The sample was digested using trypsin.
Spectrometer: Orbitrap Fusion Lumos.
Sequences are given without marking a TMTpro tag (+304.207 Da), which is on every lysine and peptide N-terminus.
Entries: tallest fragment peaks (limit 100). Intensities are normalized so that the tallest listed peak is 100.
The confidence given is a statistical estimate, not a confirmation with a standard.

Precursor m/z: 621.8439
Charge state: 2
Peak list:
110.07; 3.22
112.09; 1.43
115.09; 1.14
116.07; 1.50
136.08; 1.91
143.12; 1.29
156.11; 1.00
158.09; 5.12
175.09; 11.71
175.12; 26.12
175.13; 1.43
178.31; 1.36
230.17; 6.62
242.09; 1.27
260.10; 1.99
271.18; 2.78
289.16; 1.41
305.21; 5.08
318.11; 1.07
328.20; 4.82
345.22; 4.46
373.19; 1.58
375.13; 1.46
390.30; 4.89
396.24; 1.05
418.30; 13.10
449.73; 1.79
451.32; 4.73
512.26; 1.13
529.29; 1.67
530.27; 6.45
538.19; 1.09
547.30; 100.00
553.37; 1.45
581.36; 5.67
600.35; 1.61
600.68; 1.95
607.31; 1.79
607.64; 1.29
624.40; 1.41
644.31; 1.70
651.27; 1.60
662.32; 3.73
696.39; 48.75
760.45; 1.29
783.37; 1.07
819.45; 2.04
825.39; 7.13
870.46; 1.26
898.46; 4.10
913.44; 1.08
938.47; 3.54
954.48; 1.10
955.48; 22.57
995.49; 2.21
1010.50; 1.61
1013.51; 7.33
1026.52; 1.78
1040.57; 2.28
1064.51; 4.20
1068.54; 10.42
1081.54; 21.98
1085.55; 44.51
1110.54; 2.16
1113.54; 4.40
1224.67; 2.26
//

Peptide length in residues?
7 residues.

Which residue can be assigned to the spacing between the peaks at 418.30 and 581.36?
A residue mass of 163.06, that of tyrosine (Y), matches the observed gap of 163.06.

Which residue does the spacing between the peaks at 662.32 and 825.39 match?
The difference is 163.07, which corresponds to tyrosine (Y), residue mass 163.06.

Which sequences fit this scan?
LYDW(ox)GLR (0.90)

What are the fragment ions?
imm R-NH3	112.09
imm Y	136.08
y1-NH3	158.09
y1	175.12
internal W(ox)G	260.10
y2-NH3	271.18
tag ion	305.21
internal DW(ox)	318.11
y3-NH3	328.20
y3	345.22
internal W(ox)GL	373.19
internal DW(ox)G	375.13
a1	390.30
b1	418.30
y4-H2O	529.29
y4-NH3	530.27
internal YDW(ox)G	538.19
y4	547.30
a2	553.37
b2	581.36
y5-H2O	644.31
y5	662.32
b3	696.39
y6	825.39
a4	870.46
b4	898.46
b5	955.48

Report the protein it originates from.
MICOS complex subunit Mic26 (Apoo, Q9DCZ4), residues 166 to 172.